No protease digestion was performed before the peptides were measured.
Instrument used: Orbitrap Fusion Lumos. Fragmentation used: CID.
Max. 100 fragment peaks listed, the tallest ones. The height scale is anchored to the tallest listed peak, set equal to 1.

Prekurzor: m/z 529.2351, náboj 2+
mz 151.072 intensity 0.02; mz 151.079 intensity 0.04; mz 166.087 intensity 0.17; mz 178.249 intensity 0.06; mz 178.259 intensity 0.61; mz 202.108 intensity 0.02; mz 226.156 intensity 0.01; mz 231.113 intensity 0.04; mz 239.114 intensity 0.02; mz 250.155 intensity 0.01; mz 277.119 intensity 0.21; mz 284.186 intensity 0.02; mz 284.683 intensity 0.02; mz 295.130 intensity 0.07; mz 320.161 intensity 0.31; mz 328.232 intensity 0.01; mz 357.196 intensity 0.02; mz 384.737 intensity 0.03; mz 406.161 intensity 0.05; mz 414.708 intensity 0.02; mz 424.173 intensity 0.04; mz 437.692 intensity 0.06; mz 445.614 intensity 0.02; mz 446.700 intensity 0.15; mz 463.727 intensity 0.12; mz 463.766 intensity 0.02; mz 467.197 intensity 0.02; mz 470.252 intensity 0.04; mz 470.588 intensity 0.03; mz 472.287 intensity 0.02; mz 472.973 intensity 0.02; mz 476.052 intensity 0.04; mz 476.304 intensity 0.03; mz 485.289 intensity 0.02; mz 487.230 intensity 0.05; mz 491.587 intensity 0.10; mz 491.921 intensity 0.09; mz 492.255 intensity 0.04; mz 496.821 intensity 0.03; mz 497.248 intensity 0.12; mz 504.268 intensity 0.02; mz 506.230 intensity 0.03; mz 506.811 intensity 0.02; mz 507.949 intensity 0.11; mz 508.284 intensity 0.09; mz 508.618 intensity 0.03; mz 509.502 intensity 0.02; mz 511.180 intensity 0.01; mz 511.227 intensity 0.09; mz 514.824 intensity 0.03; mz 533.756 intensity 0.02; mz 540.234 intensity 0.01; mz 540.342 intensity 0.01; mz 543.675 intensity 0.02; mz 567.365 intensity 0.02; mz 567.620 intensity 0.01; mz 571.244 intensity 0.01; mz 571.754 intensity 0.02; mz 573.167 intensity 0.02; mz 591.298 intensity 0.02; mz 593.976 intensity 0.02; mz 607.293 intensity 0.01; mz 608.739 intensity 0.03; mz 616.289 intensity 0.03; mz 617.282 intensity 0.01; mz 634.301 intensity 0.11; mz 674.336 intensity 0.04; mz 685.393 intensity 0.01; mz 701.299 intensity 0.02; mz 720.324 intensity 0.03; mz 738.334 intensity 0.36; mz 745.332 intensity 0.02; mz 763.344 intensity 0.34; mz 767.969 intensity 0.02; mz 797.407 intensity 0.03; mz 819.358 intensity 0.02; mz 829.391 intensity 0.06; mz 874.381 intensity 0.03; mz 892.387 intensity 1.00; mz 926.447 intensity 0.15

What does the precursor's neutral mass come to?
Multiplying (m/z − 1.00728) by 2 gives a neutral mass of 1056.456 Da.

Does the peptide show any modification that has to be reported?
No, nothing to report.

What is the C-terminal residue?
That is phenylalanine (F).

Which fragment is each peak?
y1 = 166.087, b2 = 239.114, y2-H2O = 277.119, y2 = 295.130, y3-H2O = 406.161, y3 = 424.173, b7-H2O²⁺ = 437.692, b7²⁺ = 446.700, b4 = 487.230, y4 = 571.244, b5-H2O = 616.289, b5 = 634.301, b6-H2O = 745.332, b6 = 763.344, y6 = 819.358, b7-H2O = 874.381, b7 = 892.387

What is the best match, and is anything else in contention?
THFTFEEF
Match confidence: very strong, 99%
Probably mixed in: MPKFSM(ox)PGF (2+, m/z 529.25): y3 = 320.161, b3 = 357.196, y4 = 467.197, b4 = 504.268, b5 = 591.298, y6 = 701.299, b6 = 738.334, y7 = 829.391, y8 = 926.447